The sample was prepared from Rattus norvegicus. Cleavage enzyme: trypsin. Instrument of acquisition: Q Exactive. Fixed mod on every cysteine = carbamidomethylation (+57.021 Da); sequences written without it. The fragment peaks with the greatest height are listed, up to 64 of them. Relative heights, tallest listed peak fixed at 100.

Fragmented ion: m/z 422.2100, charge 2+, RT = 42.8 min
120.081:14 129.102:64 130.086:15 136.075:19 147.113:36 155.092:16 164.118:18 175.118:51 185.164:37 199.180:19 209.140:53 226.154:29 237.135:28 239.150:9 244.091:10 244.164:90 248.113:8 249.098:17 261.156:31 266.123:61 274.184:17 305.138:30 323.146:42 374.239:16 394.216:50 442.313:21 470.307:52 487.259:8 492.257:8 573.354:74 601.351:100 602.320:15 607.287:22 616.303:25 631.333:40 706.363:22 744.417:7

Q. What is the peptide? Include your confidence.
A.
#1 HVMDSVR (confidence 95%)

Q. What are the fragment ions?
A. 175.118 y(1), 209.140 a(2), 237.135 b(2), 274.184 y(2), 607.287 y(5), 706.363 y(6)